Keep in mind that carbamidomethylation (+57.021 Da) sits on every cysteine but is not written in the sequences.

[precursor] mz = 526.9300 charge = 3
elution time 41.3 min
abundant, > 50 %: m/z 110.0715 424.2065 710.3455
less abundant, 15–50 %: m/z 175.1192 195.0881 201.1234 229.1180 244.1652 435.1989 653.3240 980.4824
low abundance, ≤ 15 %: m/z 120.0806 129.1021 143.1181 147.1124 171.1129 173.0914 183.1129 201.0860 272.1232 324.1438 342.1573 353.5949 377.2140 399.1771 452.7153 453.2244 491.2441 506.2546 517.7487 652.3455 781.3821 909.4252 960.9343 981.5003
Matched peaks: 147.11: y1 +K | 244.17: y2 +P | 652.35: y6 | 781.38: y7 +E | 980.48: y9 +AQ | 229.12: b2 +VE | 129.10: y1-H2O | 201.12: a2 | 272.12: AAE internal | 435.20: HAEP internal | 110.07: immonium H
Best candidate: VEVAAEAQEAHAEPK
Confidence in the match: 99%
Other contenders: none
Calculated monoisotopic mass: 1577.7686 Da
Explained intensity: 42%
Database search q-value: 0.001
Organism: Chlamydomonas reinhardtii
Order not shown by the fragments: V1-E2, V3-E6, A7-Q8, A10-E13

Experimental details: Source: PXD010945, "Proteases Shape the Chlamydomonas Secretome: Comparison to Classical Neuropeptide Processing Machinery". Source species: Chlamydomonas reinhardtii. The digestion used trypsin. Recorded on Orbitrap Fusion.